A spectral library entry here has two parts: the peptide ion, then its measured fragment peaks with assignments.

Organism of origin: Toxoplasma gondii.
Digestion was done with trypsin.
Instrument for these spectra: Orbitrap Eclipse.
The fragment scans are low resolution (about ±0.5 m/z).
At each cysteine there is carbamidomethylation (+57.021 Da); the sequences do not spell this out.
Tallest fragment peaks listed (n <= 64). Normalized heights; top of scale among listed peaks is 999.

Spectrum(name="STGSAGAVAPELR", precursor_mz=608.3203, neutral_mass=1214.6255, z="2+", peaks=[(86.04,202,"immonium L/I"),(109.97,205),(143.11,101),(147.20,118),(161.12,112,"a2"),(171.09,110,"b2-H2O"),(175.14,230,"y1"),(185.14,107),(189.15,200,"b2"),(213.15,100),(223.15,103),(228.11,150,"b3-H2O"),(240.06,112),(244.26,113),(251.24,134),(272.19,125),(294.14,94),(331.13,161),(340.08,120),(341.24,110),(358.30,122),(368.19,189),(395.46,104),(407.60,154),(409.34,177),(411.44,121),(440.25,117),(453.06,98),(464.35,132),(476.16,117),(489.42,112),(498.06,108),(514.36,342,"y4"),(516.44,106),(524.62,109),(539.30,119),(555.43,163),(567.35,137,"y5-H2O"),(576.38,130),(584.60,177),(585.41,591,"y5"),(586.40,170,"y5 isotope"),(590.47,121),(591.50,108),(599.12,291),(642.47,170),(679.55,109),(684.47,444,"y6"),(685.65,175,"y6 isotope"),(686.51,95),(705.46,97),(729.58,214),(743.84,103),(755.51,441,"y7"),(772.37,98),(773.41,100),(812.60,999,"y8"),(813.64,392,"y8 isotope"),(883.66,424,"y9"),(884.64,264,"y9 isotope"),(932.56,123),(970.62,110,"y10"),(1027.75,137,"y11"),(1028.61,99,"y11 isotope")])
Confidence: very strong

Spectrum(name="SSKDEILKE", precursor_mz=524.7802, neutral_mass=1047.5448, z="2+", peaks=[(84.06,180),(86.04,226,"immonium L/I"),(129.12,999),(130.05,107),(147.08,117,"a2"),(148.04,87),(157.13,239,"b2-H2O"),(167.07,127),(175.14,144,"b2"),(185.12,312),(242.21,102),(243.15,49),(259.18,50,"y2-NH3"),(276.18,278,"y2"),(280.23,123),(298.23,55),(358.20,110),(389.34,73,"y3"),(391.21,76),(401.57,49),(418.27,65,"b4"),(427.28,76),(437.91,137,"y7++"),(449.51,127),(452.40,105),(458.51,448),(459.30,103),(460.50,91),(467.44,59),(471.29,59),(481.44,120,"y8++"),(486.29,56),(495.37,56),(502.45,59,"y4"),(506.61,52),(515.60,93),(516.35,79),(520.31,74),(547.33,96,"b5"),(599.46,126),(621.36,385),(622.38,146),(631.47,50,"y5"),(632.45,63,"a6"),(642.39,66,"b6-H2O"),(660.40,213,"b6"),(661.43,69,"b6 isotope"),(745.51,75,"a7"),(746.53,144,"y6"),(750.42,411),(751.40,185),(752.39,54),(755.51,50,"b7-H2O"),(773.59,146,"b7"),(774.47,59,"b7 isotope"),(863.53,431),(864.50,251),(865.52,52),(874.58,63,"y7"),(932.52,83),(933.55,64),(950.57,575),(951.54,362),(952.51,120)])
Confidence: very strong

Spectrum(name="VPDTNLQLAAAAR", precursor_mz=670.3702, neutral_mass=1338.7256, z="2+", peaks=[(130.02,157),(136.06,505),(143.07,138),(146.99,176),(175.02,237,"y1"),(186.20,162),(217.19,211),(243.04,198),(265.11,250),(266.19,197),(267.18,157),(290.14,167),(293.24,155),(294.13,172,"b3-H2O"),(330.15,183),(364.22,179),(365.17,330),(388.33,242,"y4"),(420.65,142),(429.23,144),(448.31,148),(459.51,302,"y5"),(511.08,208),(524.38,240),(538.10,306),(541.37,223),(561.47,188),(567.35,164),(572.33,327,"y6"),(577.52,137),(589.60,186),(612.18,480),(613.14,179),(621.06,999,"y12++"),(623.09,272),(637.82,159),(640.49,141,"b6"),(648.45,263),(662.24,317,"p-NH3++"),(667.46,189),(687.38,193),(695.91,173),(700.48,353,"y7"),(724.55,142),(768.37,478,"b7"),(786.82,232),(803.54,185),(804.59,172),(805.53,223),(813.48,235,"y8"),(840.44,145),(881.59,477,"b8"),(882.74,186,"b8 isotope"),(927.69,256,"y9"),(996.57,165),(1010.62,297,"y10-H2O"),(1029.63,165),(1045.59,257),(1046.64,202),(1047.69,226),(1048.58,145),(1143.72,324,"y11"),(1175.59,137),(1241.66,191)])
Confidence: very strong

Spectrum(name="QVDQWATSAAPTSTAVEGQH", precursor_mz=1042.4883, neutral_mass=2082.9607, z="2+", peaks=[(156.11,177,"y1"),(183.19,82),(200.19,112,"a2"),(244.16,179),(326.19,121,"b3-NH3"),(341.20,206,"y3"),(343.16,211,"b3"),(386.29,74),(414.26,109),(430.21,77),(452.29,107,"y4-H2O"),(453.27,154,"b4-H2O or y4-NH3"),(454.28,209,"b4-NH3"),(470.28,339,"y4"),(471.29,275,"b4"),(501.28,118),(527.32,92),(557.34,77),(569.41,166,"y5"),(600.31,72),(611.41,92),(612.36,131),(629.34,148,"a5"),(639.38,96,"b5-H2O"),(640.36,627,"y6"),(641.36,104,"y6 isotope"),(657.46,148,"b5"),(683.43,91),(686.52,96),(711.39,252,"b6-NH3"),(728.43,150,"b6"),(741.46,81,"y7"),(795.45,67),(811.55,83,"b7-H2O or y8-NH3"),(828.45,152,"y8"),(829.43,78),(871.50,69,"y17++"),(929.52,77,"y9"),(942.59,78),(952.64,70),(969.56,70,"b9-H2O"),(1008.69,78,"y10-H2O"),(1009.73,99),(1024.75,129),(1025.57,70),(1026.60,999,"y10"),(1027.59,412,"y10 isotope"),(1028.70,82),(1033.72,132,"p-H2O++"),(1034.71,71),(1058.60,75,"b10"),(1097.63,494,"y11"),(1098.61,150,"y11 isotope"),(1168.69,294,"y12"),(1169.69,84,"y12 isotope"),(1255.72,343,"y13"),(1256.72,100,"b12"),(1338.83,67,"y14-H2O"),(1356.83,528,"y14"),(1357.79,125,"y14 isotope"),(1409.77,78,"y15-H2O"),(1427.85,360,"y15"),(1428.81,157,"y15 isotope"),(1613.93,155,"y16")])
Confidence: very strong